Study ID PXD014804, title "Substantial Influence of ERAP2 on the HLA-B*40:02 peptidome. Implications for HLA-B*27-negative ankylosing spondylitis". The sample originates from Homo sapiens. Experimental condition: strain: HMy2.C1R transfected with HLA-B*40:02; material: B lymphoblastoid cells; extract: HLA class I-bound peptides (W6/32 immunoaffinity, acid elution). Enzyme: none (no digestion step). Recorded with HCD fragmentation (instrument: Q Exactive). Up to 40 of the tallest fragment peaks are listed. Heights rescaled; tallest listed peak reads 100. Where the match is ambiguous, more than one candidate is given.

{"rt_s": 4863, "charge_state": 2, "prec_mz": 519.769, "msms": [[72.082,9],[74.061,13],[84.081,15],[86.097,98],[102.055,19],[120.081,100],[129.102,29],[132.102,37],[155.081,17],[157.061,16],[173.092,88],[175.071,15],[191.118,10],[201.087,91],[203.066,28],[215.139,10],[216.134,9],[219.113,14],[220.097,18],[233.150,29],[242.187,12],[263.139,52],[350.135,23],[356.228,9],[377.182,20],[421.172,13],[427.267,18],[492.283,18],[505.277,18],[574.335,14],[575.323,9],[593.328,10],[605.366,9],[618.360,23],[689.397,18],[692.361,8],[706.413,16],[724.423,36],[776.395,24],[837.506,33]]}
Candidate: SDFALKNPF
ID confidence: very high
PTMs: none; Elemental formula: C49H71N11O14; Monoisotopic mass: 1037.5182 Da; Matched intensity: 49%; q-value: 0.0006; Protein: Trafficking protein particle complex subunit 4 (TRAPPC4, Q9Y296); Location: 178-186; Residues whose order the peaks leave open: S1-D2, P8-F9
Fragment annotation: 263.139 [y2], 377.182 [y3], 505.277 [y4], 618.360 [y5], 689.397 [y6], 203.066 [b2], 350.135 [b3], 421.172 [b4], 776.395 [b7], 175.071 [a2], 191.118 [int. FA-CO], 219.113 [int. FA], 242.187 [int. LK], 356.228 [int. LKN], 427.267 [int. ALKN], 84.081 [immonium K-NH3], 86.097 [immonium L/I], 120.081 [immonium F]